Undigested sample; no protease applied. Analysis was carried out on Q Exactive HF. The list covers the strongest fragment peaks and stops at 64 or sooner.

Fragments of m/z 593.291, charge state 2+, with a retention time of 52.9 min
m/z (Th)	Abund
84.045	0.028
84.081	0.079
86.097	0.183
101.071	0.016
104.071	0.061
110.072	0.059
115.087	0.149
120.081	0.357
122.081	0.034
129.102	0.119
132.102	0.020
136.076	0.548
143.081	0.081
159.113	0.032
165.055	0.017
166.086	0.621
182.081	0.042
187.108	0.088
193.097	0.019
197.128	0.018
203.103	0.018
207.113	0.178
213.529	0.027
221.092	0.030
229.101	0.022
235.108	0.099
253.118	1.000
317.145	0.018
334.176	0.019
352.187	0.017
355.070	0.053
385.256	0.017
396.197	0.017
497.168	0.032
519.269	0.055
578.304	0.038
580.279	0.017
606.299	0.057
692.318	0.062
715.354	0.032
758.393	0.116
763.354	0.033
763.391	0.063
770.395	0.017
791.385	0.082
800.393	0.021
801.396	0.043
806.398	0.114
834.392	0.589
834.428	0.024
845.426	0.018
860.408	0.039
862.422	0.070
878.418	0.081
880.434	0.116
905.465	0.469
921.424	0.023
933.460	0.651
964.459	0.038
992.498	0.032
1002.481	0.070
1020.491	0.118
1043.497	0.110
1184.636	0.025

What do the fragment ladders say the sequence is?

Precursor at m/z 593.291 and 2+, hence neutral mass 1184.567 Da.

y ladder as read from the C-terminus, with water plus a proton (19.018) as the base:
y1 166.086: +147.068 = F
y2 253.118: +87.032 = S
y3 352.187: +99.069 = V
y5 580.279: +228.092 = a gap that could be D + L/I, or E + V, or M + P, or N + N
y? 880.434: +300.155 = unidentified residues
y? 1043.497: +163.063 = Y
What remains between the final y ion and the whole peptide (MH+)? 142.08 = a gap consistent with A + A

Stepping through the b ions from the N-terminus, beginning from a proton (1.007):
b2 143.081: +142.074 = a gap consistent with A + A
b? 519.269: +376.188 = unidentified residues
b? 606.299: +87.030 = S
b? 834.392: +228.093 = a gap that could be D + L/I, or E + V, or M + P, or N + N
b? 933.460: +99.068 = V
b? 1020.491: +87.031 = S
Gap from the last b ion to MH+ - H2O: 147.07 = F

b 519.269 plus y 880.434 differs from the neutral mass plus two protons by 213.12 = a gap that could be G + R, or N + V

The steps fix {142.074}Y{213.12}S{228.093}VSF, where a mass stands for residues that they leave open.

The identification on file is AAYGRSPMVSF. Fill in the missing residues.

142.074: AA, 142.074 by calculation
213.12: GR, 213.123 by calculation
228.093: PM, 228.093 by calculation
The whole peptide comes to 1184.565 Da, against 1184.567 measured.

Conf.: secure, 99%
Assigned peaks: 166.086 = y1; 253.118 = y2; 352.187 = y3; 580.279 = y5; 880.434 = y8; 1043.497 = y9; 143.081 = b2; 519.269 = b5; 606.299 = b6; 834.392 = b8; 933.460 = b9; 1020.491 = b10; 235.108 = y2-18; 334.176 = y3-18; 862.422 = y8-18; 1002.481 = b10-18; 115.087 = a2; 578.304 = a6; 806.398 = a8; 905.465 = a9; 992.498 = a10; 159.113 = internal VS-28; 187.108 = internal VS; 193.097 = internal YG-28; 221.092 = internal YG; 229.101 = internal PM; 120.081 = imm(F); 136.076 = imm(Y)